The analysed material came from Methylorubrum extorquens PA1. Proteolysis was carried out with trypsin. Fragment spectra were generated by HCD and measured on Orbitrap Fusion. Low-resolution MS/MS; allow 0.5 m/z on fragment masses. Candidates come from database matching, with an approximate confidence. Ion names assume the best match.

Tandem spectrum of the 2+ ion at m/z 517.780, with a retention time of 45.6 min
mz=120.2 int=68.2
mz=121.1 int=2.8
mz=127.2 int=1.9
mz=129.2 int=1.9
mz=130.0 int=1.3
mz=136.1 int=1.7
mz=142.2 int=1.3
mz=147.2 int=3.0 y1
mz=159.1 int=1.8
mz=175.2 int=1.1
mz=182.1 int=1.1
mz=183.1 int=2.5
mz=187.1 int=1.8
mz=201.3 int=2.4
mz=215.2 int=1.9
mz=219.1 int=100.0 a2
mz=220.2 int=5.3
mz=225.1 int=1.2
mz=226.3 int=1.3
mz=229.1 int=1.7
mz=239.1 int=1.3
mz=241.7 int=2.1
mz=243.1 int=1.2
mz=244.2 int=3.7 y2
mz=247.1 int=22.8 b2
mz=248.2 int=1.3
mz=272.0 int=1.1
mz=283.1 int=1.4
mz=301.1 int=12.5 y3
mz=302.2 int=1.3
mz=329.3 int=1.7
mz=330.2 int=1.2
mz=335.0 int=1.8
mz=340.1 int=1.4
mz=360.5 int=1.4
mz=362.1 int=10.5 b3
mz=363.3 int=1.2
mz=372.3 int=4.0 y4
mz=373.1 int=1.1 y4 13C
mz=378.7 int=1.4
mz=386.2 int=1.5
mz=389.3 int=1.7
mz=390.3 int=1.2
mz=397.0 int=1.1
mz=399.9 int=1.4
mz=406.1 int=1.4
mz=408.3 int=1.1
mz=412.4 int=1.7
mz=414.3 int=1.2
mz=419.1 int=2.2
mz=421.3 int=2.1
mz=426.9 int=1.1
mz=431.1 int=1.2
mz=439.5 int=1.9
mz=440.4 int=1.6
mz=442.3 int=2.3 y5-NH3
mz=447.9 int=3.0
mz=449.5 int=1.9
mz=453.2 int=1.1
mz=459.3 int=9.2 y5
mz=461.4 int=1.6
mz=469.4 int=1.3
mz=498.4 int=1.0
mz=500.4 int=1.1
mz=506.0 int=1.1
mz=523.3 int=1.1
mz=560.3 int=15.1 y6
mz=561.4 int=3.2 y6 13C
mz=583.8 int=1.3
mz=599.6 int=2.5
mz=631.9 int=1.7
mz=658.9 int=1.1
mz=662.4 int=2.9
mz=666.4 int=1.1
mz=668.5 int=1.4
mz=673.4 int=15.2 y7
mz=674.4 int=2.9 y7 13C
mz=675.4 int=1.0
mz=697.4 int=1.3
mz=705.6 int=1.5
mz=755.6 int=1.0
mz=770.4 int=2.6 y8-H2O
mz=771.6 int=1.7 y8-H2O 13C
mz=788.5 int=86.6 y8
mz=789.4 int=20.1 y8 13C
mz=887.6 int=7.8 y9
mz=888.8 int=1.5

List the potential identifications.
FVDLTSAGPK (confident)

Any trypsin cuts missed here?
Missed sites: 0.

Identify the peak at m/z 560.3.
Identity of m/z 560.3: y6 - the last 6 residues (TSAGPK), charge 1+.